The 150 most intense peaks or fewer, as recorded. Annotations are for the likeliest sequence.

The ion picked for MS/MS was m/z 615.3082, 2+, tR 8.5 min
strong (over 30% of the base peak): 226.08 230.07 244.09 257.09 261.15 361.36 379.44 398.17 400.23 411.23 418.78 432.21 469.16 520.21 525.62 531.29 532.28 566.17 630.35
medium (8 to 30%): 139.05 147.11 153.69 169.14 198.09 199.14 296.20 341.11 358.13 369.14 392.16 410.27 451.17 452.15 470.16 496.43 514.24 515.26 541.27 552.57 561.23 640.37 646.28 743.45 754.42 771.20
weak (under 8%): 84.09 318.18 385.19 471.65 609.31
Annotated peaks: y_1 (147.11), y_2 (261.15), y_3 (318.18), y_4 (432.21), y_5 (531.29), y_6 (630.35), y_7 (743.45), b_2 (244.09), y_5-NH3 (514.24), b_2-H2O (226.08), b_3-H2O (341.11), b_4-H2O (469.16), internal NDQ (358.13), b_4-H2O iso1 (470.16)
Ranking:
  ENDQLVVNGNK	confident, 99%
Molecular formula: C50H84N16O20
Theoretical neutral mass: 1228.6048 Da
Precursor error: -2.4 ppm
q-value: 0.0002
Protein: Glyceraldehyde-3-phosphate dehydrogenase (410122, A0A088AHC8)
Taxon: Apis mellifera
Neutral mass: 1228.602 Da
Order taken from the database: E1-N2, D3-Q4

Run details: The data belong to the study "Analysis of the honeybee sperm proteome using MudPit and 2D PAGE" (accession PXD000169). Sample species: Apis mellifera. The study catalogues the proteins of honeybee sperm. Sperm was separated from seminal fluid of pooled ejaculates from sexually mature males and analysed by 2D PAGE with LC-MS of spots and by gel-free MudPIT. Experimental condition: material: sperm; time: adult male, 2-3 weeks after emergence; method: MudPIT, strong cation exchange then C18, Agilent QTOF. Enzyme used for proteolysis: trypsin.